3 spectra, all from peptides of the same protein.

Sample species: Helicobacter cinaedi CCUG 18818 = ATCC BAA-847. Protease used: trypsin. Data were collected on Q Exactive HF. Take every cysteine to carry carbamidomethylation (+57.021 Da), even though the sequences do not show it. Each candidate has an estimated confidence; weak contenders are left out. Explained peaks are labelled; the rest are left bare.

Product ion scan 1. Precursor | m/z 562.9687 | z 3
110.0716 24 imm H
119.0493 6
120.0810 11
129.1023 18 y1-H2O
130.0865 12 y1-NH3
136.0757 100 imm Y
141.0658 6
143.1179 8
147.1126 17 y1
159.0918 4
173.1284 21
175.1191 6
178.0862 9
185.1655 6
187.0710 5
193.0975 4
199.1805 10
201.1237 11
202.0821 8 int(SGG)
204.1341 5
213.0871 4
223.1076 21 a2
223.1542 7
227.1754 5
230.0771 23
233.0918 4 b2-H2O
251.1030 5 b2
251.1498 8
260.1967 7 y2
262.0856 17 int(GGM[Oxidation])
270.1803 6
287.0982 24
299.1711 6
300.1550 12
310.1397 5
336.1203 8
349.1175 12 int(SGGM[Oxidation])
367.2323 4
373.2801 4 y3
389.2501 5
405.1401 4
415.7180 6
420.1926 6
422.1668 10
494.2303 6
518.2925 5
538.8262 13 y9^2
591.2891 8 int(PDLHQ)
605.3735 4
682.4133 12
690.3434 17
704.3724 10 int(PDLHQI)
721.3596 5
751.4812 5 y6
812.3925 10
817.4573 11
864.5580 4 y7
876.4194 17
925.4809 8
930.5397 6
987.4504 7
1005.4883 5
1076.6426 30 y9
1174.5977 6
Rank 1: YSGGM[Oxidation]VPDLHQILIK
Estimated confidence: high
Further peaks fit a co-eluting peptide: ADLIVGIQWGDEGKGK (3+), giving b2 187.0710, y2 204.1341, b3 300.1550, y4 389.2501, y5 518.2925, b7 682.4133, y7 690.3434, y8 876.4194

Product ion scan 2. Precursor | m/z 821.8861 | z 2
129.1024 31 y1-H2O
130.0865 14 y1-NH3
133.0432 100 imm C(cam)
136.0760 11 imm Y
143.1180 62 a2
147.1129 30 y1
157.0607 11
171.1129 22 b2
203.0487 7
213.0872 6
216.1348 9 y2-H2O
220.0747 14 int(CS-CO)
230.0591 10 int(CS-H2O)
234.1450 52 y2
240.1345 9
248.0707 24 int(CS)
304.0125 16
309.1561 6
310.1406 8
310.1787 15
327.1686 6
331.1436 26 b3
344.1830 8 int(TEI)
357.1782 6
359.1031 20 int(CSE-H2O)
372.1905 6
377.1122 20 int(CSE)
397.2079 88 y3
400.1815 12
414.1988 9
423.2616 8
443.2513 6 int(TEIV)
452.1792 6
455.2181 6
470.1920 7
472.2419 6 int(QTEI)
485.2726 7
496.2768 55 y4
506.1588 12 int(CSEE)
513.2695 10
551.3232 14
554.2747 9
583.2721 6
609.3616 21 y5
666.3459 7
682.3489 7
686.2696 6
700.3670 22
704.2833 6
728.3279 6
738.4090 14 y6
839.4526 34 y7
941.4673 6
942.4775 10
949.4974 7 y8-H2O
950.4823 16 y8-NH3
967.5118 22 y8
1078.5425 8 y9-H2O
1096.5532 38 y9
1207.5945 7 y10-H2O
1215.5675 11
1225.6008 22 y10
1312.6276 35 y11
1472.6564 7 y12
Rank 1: GICSEEQTEIVYSK
Estimated confidence: very high

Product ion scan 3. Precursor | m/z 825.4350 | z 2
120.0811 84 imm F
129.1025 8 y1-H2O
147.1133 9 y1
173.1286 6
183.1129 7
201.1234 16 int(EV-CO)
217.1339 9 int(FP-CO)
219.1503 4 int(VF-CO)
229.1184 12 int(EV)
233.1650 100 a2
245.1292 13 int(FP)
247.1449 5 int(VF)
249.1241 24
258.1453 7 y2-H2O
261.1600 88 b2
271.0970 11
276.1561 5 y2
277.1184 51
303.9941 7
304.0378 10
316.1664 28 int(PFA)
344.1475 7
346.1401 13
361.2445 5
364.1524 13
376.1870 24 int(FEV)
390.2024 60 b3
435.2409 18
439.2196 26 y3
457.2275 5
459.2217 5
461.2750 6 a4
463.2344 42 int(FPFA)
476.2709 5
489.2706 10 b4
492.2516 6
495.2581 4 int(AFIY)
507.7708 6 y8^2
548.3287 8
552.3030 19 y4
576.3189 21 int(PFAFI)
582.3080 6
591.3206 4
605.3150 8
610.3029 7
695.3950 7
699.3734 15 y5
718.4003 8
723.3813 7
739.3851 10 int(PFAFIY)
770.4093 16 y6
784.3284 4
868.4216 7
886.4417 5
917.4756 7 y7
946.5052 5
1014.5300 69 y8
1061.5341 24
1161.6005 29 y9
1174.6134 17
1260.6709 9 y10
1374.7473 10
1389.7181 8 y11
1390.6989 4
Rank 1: LFEVFPFAFIYEK
Estimated confidence: very high
Further peaks fit a co-eluting peptide: FESLIDDLIEDTIK (2+), giving b2 277.1184, y3 361.2445, b3 364.1524, y4 476.2709, y5 605.3150, y6 718.4003, y8 946.5052, y9 1061.5341, y12 1374.7473

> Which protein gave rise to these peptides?
Fructose-1,6-bisphosphatase class 1 (fbp, A0ABN0BC79).

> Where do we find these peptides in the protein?
GICSEEQTEIVYSK (61-74), YSGGMVPDLHQILIK (190-204), LFEVFPFAFIYEK (225-237).

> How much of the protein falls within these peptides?
42 of the 279 residues, or 15%.